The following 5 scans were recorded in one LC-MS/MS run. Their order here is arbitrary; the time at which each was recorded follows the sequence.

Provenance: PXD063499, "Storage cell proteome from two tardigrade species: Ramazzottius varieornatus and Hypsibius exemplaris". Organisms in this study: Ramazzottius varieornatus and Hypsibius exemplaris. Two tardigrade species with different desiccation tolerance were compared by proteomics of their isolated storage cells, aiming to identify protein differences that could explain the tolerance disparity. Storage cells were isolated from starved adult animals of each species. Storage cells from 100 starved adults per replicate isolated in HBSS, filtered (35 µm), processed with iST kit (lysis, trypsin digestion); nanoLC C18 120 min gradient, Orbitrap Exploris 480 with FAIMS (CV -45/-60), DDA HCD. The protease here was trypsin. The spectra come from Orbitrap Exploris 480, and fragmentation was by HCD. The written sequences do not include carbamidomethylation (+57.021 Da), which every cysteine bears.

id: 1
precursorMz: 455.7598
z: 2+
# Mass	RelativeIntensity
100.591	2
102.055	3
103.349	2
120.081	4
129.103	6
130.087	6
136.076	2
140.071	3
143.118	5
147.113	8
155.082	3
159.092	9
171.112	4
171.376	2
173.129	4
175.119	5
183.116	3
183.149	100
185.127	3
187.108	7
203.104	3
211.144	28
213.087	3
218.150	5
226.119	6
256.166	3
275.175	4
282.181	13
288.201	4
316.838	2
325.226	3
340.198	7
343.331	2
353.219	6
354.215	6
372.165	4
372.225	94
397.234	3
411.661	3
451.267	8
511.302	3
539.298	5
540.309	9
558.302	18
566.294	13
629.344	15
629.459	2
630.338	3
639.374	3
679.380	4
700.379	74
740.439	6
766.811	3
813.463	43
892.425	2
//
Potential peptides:
  PLAAWPGAK	99%
Fragment assignments: a2 = 183.15; y4 = 372.23; y7 = 700.38; y8 = 813.46; b2 = 211.14; y5 = 558.30; y6 = 629.34; b3 = 282.18; immonium W = 159.09; y1 = 147.11; b4 = 353.22; y1-NH3 = 130.09; y4-H2O = 354.22; internal-PGA = 226.12; y1-H2O = 129.10; y2 = 218.15; b5 = 539.30; y3 = 275.18; a5 = 511.30; internal-LAA = 256.17; a4 = 325.23; internal-PG = 155.08; internal-LA = 185.13
Retention time: 59.9 min

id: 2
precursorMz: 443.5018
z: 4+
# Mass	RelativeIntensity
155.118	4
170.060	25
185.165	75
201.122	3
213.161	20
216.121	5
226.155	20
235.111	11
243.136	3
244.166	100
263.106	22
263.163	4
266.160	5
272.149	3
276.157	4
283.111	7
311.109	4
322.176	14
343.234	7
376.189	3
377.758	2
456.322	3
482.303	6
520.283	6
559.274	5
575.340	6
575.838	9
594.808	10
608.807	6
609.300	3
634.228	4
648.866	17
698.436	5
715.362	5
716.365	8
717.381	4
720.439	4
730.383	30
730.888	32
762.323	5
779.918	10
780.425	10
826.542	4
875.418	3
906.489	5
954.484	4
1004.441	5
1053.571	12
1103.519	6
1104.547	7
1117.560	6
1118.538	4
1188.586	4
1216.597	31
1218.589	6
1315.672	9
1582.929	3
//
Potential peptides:
  VLVM[+31.9898]FGEHKIEIVPK	90%
Fragment assignments: y2 = 244.17; a2 = 185.17; y12 2+ isotope = 730.89; y12 2+ = 730.38; internal-VM[+31.9898] = 263.11; y2-H2O = 226.16; b2 = 213.16; y11 2+ = 648.87; internal-VM[+31.9898]-CO = 235.11; y13 2+ isotope = 780.43; y13 2+ = 779.92; b11 = 1315.67; y3 = 343.23; y13 3+ = 520.28; y10 2+ = 575.34; y8 2+ = 482.30; internal-HK = 266.16; y7 = 826.54; internal-LVM[+31.9898] = 376.19; y4 = 456.32; internal-IE = 243.14
Retention time: 73.6 min

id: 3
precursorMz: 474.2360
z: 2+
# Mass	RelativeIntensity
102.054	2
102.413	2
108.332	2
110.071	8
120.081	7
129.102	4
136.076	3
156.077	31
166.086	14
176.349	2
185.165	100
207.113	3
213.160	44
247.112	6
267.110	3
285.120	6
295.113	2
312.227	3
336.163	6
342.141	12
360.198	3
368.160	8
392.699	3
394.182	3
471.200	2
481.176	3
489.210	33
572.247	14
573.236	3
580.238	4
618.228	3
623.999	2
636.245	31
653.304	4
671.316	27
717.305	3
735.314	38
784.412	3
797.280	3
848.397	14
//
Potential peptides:
  VLVM[+15.9949]FGEH	99%
Fragment assignments: a2 = 185.17; b2 = 213.16; y6 = 735.31; y4 = 489.21; y1 = 156.08; y5 = 636.25; y6-CH4SO = 671.32; y5-CH4SO = 572.25; y7 = 848.40; y3 = 342.14; immonium H = 110.07; y6 2+ = 368.16; immonium F = 120.08; internal-VM[+15.9949] = 247.11; y2 = 285.12; y6-CH4SO 2+ = 336.16; y6-H2O = 717.31; internal-M[+15.9949]FGE = 481.18; y2-H2O = 267.11; internal-VM[+15.9949]F = 394.18; internal-LVM[+15.9949] = 360.20; b3 = 312.23; immonium E = 102.05; internal-M[+15.9949]F = 295.11; y4-H2O = 471.20
Retention time: 62.9 min

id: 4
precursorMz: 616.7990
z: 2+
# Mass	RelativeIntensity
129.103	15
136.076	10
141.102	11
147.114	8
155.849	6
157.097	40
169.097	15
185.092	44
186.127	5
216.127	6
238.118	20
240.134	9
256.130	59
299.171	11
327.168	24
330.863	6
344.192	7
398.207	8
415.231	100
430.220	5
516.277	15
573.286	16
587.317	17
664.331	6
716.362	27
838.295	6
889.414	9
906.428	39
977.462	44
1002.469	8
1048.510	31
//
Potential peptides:
  SPAAW[+3.9949]EATPGNK	90%
Fragment assignments: y4 = 415.23; b3 = 256.13; y9 = 977.46; b2 = 185.09; a2 = 157.10; y8 = 906.43; y10 = 1048.51; y7 = 716.36; b4 = 327.17; b3-H2O = 238.12; y6 = 587.32; y11 2+ = 573.29; internal-PA = 169.10; y1-H2O = 129.10; y5 = 516.28; internal-PA-CO = 141.10; a4 = 299.17; y8-NH3 = 889.41; internal-PAA = 240.13; y1 = 147.11; y4-NH3 = 398.21
Retention time: 41.2 min

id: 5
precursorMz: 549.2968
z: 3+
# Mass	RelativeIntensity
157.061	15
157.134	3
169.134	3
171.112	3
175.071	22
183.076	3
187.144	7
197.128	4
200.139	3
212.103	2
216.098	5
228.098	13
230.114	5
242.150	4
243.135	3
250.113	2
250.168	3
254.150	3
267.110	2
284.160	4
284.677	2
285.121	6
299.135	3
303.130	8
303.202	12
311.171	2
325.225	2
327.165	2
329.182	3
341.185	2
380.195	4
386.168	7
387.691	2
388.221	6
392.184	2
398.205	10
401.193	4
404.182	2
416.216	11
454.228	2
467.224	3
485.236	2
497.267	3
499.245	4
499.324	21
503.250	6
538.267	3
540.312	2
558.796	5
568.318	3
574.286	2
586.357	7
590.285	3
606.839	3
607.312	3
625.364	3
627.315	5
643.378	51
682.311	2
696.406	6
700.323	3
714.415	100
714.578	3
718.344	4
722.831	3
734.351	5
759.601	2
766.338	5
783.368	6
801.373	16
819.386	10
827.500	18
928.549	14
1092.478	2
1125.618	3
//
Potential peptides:
  SSAGLSSQTIAGSPVGVK	99%
Fragment assignments: y8 = 714.42; y7 = 643.38; b2 = 175.07; y5 = 499.32; y9 = 827.50; b9-H2O = 801.37; b2-H2O = 157.06; y10 = 928.55; b3-H2O = 228.10; y3 = 303.20; b5 = 416.22; b5-H2O = 398.21; b9 = 819.39; b4 = 303.13; y6 = 586.36; b6 = 503.25; y8-H2O = 696.41; b4-H2O = 285.12; a5 = 388.22; internal-SQ = 216.10; internal-QT = 230.11; b8 = 718.34; internal-PV = 197.13; internal-AGL = 242.15; internal-SPV = 284.16; y7-H2O = 625.36; internal-PVG = 254.15; y13-H2O 2+ = 606.84; b8-H2O = 700.32; internal-PV-CO = 169.13; internal-SAGL = 329.18; internal-GL = 171.11; y12-H2O = 1125.62; y5 2+ = 250.17; b7 = 590.29; internal-GSPV = 341.19; y6-H2O 2+ = 284.68; internal-QT-H2O = 212.10; b6-H2O = 485.24
Retention time: 60.4 min